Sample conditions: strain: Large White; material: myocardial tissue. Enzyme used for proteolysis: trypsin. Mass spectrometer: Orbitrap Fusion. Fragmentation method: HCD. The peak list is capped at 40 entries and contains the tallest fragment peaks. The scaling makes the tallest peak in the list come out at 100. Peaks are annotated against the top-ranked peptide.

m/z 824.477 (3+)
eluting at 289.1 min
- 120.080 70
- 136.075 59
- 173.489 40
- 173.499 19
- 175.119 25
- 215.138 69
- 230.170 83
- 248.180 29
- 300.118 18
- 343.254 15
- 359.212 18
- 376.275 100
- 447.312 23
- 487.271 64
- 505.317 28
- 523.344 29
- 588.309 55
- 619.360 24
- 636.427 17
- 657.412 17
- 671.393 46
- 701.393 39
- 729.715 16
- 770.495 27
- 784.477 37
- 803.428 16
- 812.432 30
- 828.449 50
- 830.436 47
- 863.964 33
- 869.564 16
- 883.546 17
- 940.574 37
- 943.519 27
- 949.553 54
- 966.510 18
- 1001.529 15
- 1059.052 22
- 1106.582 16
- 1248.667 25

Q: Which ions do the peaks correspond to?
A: 376.275 (y1 +K[TMT6plex]) | 523.344 (y2 +F) | 636.427 (y3 +L) | 949.553 (y6 +PSE) | 1248.667 (y9 +PSD) | 343.254 (b1 +[TMT6plex]-I) | 671.393 (b5) | 784.477 (b6 +L) | 883.546 (b7 +V) | 940.574 (b8 +G) | 300.118 (int. PSD) | 120.080 (Imm-F) | 230.170 (tag ion)

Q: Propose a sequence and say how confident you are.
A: [TMT6plex]-IAAAN[Deamidated]LVGIGLPSDPSELFK[TMT6plex]
Conf.: 95%
Runners-up: none in contention

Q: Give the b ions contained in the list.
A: b1, b5, b6, b7 and b8.

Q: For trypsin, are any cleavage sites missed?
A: Count: 0.

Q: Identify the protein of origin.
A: Myomesin 2 (MYOM2, A0A8D1E6J6), residues 807 to 826 (not unique: other genes encoding it, 1).